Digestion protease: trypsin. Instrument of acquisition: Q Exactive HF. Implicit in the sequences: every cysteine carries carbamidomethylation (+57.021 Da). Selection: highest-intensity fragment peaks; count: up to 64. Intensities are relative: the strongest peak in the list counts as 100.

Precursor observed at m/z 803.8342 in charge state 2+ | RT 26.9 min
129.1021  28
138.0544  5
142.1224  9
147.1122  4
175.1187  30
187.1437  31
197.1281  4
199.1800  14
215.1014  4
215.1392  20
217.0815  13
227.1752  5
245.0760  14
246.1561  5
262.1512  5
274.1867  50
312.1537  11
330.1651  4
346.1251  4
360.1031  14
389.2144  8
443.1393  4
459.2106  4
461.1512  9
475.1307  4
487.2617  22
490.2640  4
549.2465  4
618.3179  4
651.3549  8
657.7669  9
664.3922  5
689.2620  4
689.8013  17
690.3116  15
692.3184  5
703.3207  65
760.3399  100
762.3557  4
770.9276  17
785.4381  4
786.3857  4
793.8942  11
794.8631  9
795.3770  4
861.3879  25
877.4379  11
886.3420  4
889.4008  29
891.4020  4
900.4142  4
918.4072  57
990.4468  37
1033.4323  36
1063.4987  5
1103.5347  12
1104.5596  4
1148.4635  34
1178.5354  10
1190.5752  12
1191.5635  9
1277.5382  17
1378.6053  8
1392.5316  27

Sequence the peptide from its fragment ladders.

With m/z 803.8342 and charge 2+, the precursor has a neutral mass of 1605.654 Da.

y ions read from the C-terminal end; the starting point is water plus a proton (19.018):
y1 175.1187: +156.1009 = R
y2 274.1867: +99.0680 = V
y3 389.2144: +115.0277 = D
y4 549.2465: +160.0321 = C(+57.02)
y6 703.3207: +154.0742 = a gap that fits G + P (order open)
y7 760.3399: +57.0192 = G
y8 861.3879: +101.0480 = T
y9 918.4072: +57.0193 = G
y10 1033.4323: +115.0251 = D
y11 1148.4635: +115.0312 = D
y13 1392.5316: +244.0681 = a gap that fits D + E (order open)
From the last y ion to the whole peptide (MH+): 214.13 = a gap that fits L/I + T (order open)

Reading the b ions from the N-terminus, with a proton (1.007) as the start:
b2 215.1392: +214.1319 = a gap that fits L/I + T (order open)
b3 330.1651: +115.0259 = D
b4 459.2106: +129.0455 = E
b6 689.2620: +230.0514 = a gap consistent with D + D

Together the steps give [gap 214.1319]DEDDGTG[gap 154.0742]CDVR, with each open stretch written as its mass.

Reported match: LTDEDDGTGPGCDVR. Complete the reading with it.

214.1319 Da is LT, whose residues add up to 214.132.
154.0742 Da is PG, whose residues add up to 154.074.
Total: 1605.658 Da calculated, 1605.654 Da from the precursor.

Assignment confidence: very strong, 99%
Peak assignments:
mz,ion
175.1187,y1
187.1437,a2
197.1281,b2-18
215.1014,internal DV
215.1392,b2
217.0815,internal TD
245.0760,internal DE
274.1867,y2
312.1537,b3-18
330.1651,b3
346.1251,internal TDE
360.1031,internal DED
389.2144,y3
459.2106,b4
461.1512,internal TDED
475.1307,internal DEDD
549.2465,y4
689.2620,b6
703.3207,y6
760.3399,y7
861.3879,y8
886.3420,b9-18
918.4072,y9
1033.4323,y10
1148.4635,y11
1392.5316,y13